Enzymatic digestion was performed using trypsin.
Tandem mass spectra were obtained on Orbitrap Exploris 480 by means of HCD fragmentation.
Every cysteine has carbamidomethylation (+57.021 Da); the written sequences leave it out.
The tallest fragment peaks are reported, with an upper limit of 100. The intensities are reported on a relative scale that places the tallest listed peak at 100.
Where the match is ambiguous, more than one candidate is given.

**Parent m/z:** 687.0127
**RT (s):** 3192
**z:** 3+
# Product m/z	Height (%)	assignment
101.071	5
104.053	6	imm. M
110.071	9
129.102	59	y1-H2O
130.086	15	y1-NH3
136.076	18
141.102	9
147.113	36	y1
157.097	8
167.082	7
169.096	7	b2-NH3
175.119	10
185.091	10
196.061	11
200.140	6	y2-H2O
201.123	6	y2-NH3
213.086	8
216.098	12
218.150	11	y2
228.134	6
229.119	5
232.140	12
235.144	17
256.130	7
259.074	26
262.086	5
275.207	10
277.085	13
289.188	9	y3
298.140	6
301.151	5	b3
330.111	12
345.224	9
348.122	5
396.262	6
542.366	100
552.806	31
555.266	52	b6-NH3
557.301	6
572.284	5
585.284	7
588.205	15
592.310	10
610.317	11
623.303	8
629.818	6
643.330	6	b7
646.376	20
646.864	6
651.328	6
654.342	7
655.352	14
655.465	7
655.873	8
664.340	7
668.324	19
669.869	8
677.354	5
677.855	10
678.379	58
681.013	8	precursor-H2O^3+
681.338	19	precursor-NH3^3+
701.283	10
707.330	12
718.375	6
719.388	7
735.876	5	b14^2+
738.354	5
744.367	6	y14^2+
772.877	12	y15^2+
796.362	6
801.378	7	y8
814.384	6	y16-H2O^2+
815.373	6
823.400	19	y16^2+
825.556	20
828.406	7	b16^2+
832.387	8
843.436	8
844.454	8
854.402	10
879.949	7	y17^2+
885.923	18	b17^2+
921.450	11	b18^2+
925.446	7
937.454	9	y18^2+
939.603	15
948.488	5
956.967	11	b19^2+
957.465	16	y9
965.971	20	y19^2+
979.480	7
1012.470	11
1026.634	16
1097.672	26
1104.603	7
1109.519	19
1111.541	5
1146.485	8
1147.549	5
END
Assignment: KGDLTGALTNMRPDANDAAK
Est. probability: 0.99
Modifications: none
Chemical formula: C84H143N27O31S
Matched intensity: 32%
Bonds covered: 14 of 19
Source protein: TonB-dependent receptor (DWX27_02345, A0A3E4KPJ9)
Residues: 119-138
Organism: Bacteroides intestinalis
Measured neutral mass: 2058.016 Da
Order not fixed by the main ion series: L8-M11, P13-D14, A15-N16
Apparently also in the isolation window: EM[Oxidation]ASNGLIPGIKK, 2+, precursor 687.37. Ions: 275.207 y2; 277.085 b2; 348.122 b3; 542.366 y5; 825.556 y8; 832.387 b8; 939.603 y9; 1026.634 y10; 1097.672 y11